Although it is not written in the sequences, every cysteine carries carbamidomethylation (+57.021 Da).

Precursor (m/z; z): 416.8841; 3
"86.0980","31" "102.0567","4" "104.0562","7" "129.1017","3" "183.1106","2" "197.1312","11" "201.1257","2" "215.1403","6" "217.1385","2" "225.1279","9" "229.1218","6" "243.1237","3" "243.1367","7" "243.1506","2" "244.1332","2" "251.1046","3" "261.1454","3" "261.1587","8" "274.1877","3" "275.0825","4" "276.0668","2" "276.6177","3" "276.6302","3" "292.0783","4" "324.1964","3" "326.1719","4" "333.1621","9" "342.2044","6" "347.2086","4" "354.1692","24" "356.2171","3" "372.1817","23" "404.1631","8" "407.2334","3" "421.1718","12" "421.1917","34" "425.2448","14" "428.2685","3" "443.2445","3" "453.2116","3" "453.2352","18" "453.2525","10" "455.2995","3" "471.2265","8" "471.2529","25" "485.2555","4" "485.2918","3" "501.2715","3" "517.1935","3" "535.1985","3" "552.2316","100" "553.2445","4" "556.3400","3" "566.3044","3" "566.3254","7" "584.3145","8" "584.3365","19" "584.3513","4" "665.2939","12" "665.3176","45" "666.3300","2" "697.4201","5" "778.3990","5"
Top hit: ELEVLLMCNK (very strong)
Mods: only the fixed ones
Chemical formula: C53H93N13O17S2
Bonds covered: 7 of 9
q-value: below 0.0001
Protein's organism: Homo sapiens
Observed mass: 1247.630 Da
Stretches of unproven order: E1-L2, N9-K10
Peak annotations: 86.0980 [immonium L/I] | 102.0567 [a1] | 104.0562 [immonium M] | 201.1257 [EV-28 internal] | 215.1403 [a2] | 225.1279 [b2-18] | 229.1218 [EV internal] | 243.1367 [b2] | 244.1332 [y2-17] | 261.1587 [y2] | 275.0825 [CN internal] | 276.6177 [y4^2+] | 324.1964 [LEV-18 internal] | 333.1621 [y5^2+] | 342.2044 [LEV internal] | 354.1692 [b3-18] | 372.1817 [b3] | 404.1631 [y3-17] | 421.1917 [y3] | 453.2352 [b4-18] | 471.2529 [b4] | 535.1985 [y4-17] | 552.2316 [y4] | 556.3400 [a5] | 566.3254 [b5-18] | 584.3365 [b5] | 665.3176 [y5] | 697.4201 [b6] | 778.3990 [y6]

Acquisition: Species of origin: Homo sapiens. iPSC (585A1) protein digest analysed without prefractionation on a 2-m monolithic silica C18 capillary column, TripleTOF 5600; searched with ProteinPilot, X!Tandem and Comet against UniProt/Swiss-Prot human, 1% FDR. Digestion was done with trypsin. MS instrument: TripleTOF 5600.